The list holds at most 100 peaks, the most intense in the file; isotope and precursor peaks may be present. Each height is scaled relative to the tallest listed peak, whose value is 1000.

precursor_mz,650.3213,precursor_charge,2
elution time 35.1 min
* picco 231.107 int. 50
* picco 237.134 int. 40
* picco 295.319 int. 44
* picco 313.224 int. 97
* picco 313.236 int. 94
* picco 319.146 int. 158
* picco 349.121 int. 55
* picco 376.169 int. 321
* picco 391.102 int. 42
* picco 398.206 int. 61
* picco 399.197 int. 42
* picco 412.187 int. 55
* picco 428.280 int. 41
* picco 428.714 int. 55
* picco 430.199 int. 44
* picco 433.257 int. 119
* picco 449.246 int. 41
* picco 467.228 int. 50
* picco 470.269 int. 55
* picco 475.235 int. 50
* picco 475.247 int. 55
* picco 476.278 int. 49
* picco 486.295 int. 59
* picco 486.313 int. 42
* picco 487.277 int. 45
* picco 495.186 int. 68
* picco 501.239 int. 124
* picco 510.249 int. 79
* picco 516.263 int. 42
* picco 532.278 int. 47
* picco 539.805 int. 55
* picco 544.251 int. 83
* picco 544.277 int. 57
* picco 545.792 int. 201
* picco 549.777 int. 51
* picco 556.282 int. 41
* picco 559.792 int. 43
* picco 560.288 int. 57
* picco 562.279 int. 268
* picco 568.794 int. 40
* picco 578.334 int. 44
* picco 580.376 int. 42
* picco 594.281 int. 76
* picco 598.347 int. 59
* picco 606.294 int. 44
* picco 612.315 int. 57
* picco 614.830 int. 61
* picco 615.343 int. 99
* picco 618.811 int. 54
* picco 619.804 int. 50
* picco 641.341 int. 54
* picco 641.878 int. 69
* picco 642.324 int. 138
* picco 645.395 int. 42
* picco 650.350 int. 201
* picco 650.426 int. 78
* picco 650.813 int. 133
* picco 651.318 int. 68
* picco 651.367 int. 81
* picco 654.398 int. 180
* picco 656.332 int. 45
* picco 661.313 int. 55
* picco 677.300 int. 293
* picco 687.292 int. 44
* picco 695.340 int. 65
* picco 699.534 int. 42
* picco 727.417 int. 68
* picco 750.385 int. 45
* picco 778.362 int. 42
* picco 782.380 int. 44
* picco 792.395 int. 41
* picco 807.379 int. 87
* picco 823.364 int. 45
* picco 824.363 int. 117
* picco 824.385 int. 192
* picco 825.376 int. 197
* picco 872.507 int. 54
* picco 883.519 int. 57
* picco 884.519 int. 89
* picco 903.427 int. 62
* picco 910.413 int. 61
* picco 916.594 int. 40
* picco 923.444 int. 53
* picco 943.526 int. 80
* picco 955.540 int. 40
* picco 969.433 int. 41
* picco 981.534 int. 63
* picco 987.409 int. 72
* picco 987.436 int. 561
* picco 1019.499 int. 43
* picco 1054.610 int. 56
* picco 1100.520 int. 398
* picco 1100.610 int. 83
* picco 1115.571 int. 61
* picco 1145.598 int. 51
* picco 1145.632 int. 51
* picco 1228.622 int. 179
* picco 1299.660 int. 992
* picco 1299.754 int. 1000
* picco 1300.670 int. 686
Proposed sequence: AKLYFDSVGHY, 0.99
PTMs: none
Chemical formula: C62H86N14O17
Precursor error: -1.1 ppm
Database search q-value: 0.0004
Precursor neutral mass: 1298.628 Da
Marked peaks:
ion	m/z
parent	1299.660
parent M+1	1300.670
y(9)	1100.520
y(3)	376.169
y(6)	677.300
y(5)	562.279
y(10)	1228.622
y(2)	319.146
y(7)	824.363
b(3)	313.224
y(5)-H2O	544.251
y(8)	987.409
b(9)	981.534
b(10) 2+ M+1	560.288
y(4)	475.235
b(4)	476.278
y(10)-NH3 2+	606.294
b(10) 2+	559.792
y(8)-H2O	969.433

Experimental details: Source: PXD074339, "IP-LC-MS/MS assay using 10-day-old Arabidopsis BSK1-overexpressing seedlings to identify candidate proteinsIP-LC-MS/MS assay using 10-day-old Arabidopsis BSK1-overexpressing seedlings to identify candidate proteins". Organism(s): Arabidopsis thaliana. The sample: material: seedlings; time: 10 days; extract: anti-GFP immunoprecipitation. Cleaved with trypsin. The spectra come from timsTOF Pro, and fragmentation was by CID.